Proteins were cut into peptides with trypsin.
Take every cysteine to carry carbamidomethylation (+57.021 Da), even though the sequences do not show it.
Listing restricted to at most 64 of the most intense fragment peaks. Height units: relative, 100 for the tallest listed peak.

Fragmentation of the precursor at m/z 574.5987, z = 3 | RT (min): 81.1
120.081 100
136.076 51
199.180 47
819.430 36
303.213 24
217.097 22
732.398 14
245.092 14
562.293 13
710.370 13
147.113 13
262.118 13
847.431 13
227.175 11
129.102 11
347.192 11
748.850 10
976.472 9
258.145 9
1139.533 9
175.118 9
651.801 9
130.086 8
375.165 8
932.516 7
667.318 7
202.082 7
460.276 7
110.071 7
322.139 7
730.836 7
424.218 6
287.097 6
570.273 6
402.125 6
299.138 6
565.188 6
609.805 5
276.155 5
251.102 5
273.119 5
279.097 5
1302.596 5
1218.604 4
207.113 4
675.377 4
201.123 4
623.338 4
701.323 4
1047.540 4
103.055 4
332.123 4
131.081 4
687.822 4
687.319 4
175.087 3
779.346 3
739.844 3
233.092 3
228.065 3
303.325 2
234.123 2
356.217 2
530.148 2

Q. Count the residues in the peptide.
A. It contains 14 residues.

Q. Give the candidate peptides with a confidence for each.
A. FNSAYYEHSYLAEK, probability 0.99

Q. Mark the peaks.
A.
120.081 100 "F immonium"
136.076 51 "Y immonium"
199.180 47 "?"
819.430 36 "?"
303.213 24 "?"
217.097 22 "?"
732.398 14 "?"
245.092 14 "b2-NH3"
562.293 13 "?"
710.370 13 "y6"
147.113 13 "y1"
262.118 13 "b2"
847.431 13 "y7"
227.175 11 "?"
129.102 11 "y1-H2O"
347.192 11 "y3"
748.850 10 "?"
976.472 9 "y8"
258.145 9 "y2-H2O"
1139.533 9 "y9"
175.118 9 "?"
651.801 9 "y10 2+"
130.086 8 "y1-NH3"
375.165 8 "?"
932.516 7 "?"
667.318 7 "?"
202.082 7 "int NS"
460.276 7 "y4"
110.071 7 "H immonium"
322.139 7 "int SAY"
730.836 7 "y12 2+"
424.218 6 "y7 2+"
287.097 6 "?"
570.273 6 "y9 2+"
402.125 6 "?"
299.138 6 "?"
565.188 6 "?"
609.805 5 "?"
276.155 5 "y2"
251.102 5 "int SY"
273.119 5 "int NSA"
279.097 5 "?"
1302.596 5 "y10"
1218.604 4 "?"
207.113 4 "?"
675.377 4 "?"
201.123 4 "?"
623.338 4 "y5"
701.323 4 "?"
1047.540 4 "?"
103.055 4 "?"
332.123 4 "b3-NH3"
131.081 4 "?"
687.822 4 "y11 2+ isotope"
687.319 4 "y11 2+"
175.087 3 "?"
779.346 3 "?"
739.844 3 "?"
233.092 3 "int SY-H2O"
228.065 3 "?"
303.325 2 "?"
234.123 2 "a2"
356.217 2 "?"
530.148 2 "?"